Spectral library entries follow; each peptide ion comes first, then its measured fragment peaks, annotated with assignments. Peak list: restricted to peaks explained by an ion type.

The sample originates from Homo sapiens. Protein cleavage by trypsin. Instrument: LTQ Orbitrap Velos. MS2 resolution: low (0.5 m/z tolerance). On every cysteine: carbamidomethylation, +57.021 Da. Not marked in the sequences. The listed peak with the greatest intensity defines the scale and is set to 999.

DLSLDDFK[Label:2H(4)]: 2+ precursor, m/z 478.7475
201.03 | 262 a2;
229.02 | 219 b2;
316.14 | 69 b3;
411.13 | 51 b4-H2O;
469.59 | 785 parent-H2O^2;
528.22 | 90 y4;
641.27 | 171 y5;
642.24 | 16 y5 iso1;
659.14 | 33 b6;
728.29 | 999 y6;
729.29 | 116 y6 iso1
Estimated probability: 0.99

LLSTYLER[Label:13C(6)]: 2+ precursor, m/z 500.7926
199.12 | 134 a2;
227.12 | 163 b2;
310.16 | 25 y2;
314.18 | 38 b3;
423.25 | 69 y3;
491.80 | 999 parent-H2O^2;
578.34 | 32 b5;
586.32 | 70 y4;
687.36 | 70 y5;
688.32 | 12 y5 iso1;
691.38 | 16 b6;
756.36 | 26 y6-H2O;
774.37 | 851 y6;
775.32 | 107 y6 iso1;
820.45 | 12 b7;
887.42 | 21 y7
Estimated probability: 0.99

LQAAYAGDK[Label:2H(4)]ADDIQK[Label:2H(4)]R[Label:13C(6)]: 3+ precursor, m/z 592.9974
242.10 | 54 b2;
549.53 | 89 y15-H2O^3;
580.57 | 97 y10^2;
697.19 | 93 y12^2;
732.75 | 131 b14^2 or y13^2;
759.57 | 23 y14-H2O^2;
768.45 | 999 y14^2;
823.61 | 34 y15-H2O^2;
832.60 | 38 y15^2
Estimated probability: 0.99

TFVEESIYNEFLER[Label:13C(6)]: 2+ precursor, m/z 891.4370
310.23 | 44 y2;
330.14 | 51 b3-H2O;
348.18 | 34 b3;
423.27 | 86 y3;
477.24 | 43 b4;
570.31 | 183 y4;
606.26 | 69 b5;
675.32 | 74 b6-H2O;
682.43 | 63 y5-NH3;
693.29 | 89 b6;
699.40 | 153 y5;
788.35 | 215 b7-H2O;
813.40 | 387 y6;
951.42 | 97 b8-H2O;
976.45 | 999 y7;
1083.48 | 82 b9;
1089.54 | 251 y8;
1176.56 | 413 y9;
1212.38 | 166 b10;
1287.66 | 35 y10-H2O;
1305.57 | 191 y10;
1359.55 | 109 b11;
1434.61 | 169 y11;
1472.58 | 84 b12;
1533.77 | 94 y12;
1601.72 | 63 b13
Estimated probability: 0.99